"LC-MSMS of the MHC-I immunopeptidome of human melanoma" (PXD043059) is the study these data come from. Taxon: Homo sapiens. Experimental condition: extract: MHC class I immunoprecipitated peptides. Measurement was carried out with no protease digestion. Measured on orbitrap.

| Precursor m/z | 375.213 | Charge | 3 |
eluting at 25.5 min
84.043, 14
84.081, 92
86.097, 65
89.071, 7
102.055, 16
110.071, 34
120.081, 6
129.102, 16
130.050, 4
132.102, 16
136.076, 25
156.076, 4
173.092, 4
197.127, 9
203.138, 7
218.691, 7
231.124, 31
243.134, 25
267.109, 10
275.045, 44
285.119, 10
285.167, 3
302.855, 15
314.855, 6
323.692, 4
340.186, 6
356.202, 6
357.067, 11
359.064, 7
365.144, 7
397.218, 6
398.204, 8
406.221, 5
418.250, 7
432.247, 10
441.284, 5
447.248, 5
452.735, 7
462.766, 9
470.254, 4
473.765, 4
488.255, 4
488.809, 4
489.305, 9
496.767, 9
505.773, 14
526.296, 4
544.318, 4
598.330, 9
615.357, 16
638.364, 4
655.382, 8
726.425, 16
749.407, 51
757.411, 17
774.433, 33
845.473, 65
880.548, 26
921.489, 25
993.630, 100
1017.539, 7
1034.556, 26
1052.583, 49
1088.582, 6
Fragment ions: immonium E-H2O (84.04), immonium K-NH3 (84.08), immonium L/I (86.10), immonium E (102.06), immonium H (110.07), y1 (132.10), y2-H2O (243.13), b3 (356.20), y3 (398.20), b7^2+ (432.25), y7^2+ (462.77), b8-NH3^2+ (488.26), b8^2+ (496.77), y4 (526.30), b5 (598.33), b6 (726.43), b7-H2O (845.47), y8 (1052.58)
Likeliest peptide: AQRLEKHEL - firm, 99%
Modified residues: none
Calculated monoisotopic mass: 1122.6146 Da
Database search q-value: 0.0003
Taxon: Homo sapiens
Observed mass: 1122.617 Da
Residues whose order the peaks leave open: L4-E5